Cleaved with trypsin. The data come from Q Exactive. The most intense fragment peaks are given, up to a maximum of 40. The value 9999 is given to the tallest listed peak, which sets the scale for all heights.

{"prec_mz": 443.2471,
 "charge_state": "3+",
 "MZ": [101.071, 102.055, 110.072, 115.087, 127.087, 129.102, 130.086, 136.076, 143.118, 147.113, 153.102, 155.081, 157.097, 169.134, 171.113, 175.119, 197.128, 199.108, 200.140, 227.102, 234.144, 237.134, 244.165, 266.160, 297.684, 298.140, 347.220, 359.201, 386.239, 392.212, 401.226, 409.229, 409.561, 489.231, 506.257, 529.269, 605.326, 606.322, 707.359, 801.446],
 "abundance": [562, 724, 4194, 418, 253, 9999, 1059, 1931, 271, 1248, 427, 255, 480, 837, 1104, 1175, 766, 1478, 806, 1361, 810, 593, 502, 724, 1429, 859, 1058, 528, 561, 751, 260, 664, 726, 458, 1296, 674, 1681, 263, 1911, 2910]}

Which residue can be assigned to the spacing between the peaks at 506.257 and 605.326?
The residue matching the gap of 99.069 is valine (V), residue mass 99.068.

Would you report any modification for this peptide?
Nope.

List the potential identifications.
TPEAKPVVNGTSK (confidence 99%)

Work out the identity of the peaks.
102.055 (immonium E), 129.102 (y1-H2O), 130.086 (y1-NH3), 147.113 (y1), 171.113 (a2), 199.108 (b2), 234.144 (y2), 298.140 (internal-PEA), 392.212 (y4), 401.226 (y8^2), 409.561 (y12^3), 489.231 (y5-NH3), 506.257 (y5), 605.326 (y6), 606.322 (b6-H2O), 801.446 (y8)